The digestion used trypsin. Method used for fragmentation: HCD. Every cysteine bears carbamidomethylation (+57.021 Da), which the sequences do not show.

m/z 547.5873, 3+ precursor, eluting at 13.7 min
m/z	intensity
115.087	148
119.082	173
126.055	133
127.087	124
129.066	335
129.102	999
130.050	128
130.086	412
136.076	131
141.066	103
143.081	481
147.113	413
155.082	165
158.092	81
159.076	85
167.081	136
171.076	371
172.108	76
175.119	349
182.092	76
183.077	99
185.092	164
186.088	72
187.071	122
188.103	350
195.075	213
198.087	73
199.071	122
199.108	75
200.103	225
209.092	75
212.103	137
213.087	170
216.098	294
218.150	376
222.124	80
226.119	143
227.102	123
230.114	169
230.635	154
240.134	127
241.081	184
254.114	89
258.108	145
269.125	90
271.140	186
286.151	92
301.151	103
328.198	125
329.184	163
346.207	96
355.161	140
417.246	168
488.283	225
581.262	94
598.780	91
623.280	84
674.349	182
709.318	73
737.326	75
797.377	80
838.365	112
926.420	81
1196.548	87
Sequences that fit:
* NTTQAAQETGEAAQAK plus a sodium ion in place of a proton (+21.982 Da), site not determined, probability 90%
Precursor neutral mass: 1639.740 Da
Ion assignments: 129.102 y_1-H2O | 147.113 y_1 | 130.086 y_1-NH3 | 218.150 y_2 | 188.103 a_2 | 216.098 b_2 | 488.283 y_5 | 271.140 internal QAA | 674.349 y_7 | 417.246 y_4 | 329.184 y_3-NH3 | 258.108 internal GEA | 328.198 y_3-H2O | 199.071 b_2-NH3 | 301.151 internal TQA | 346.207 y_3 | 598.780 y_12^2 | 1196.548 y_12 | 926.420 y_9 | 198.087 b_2-H2O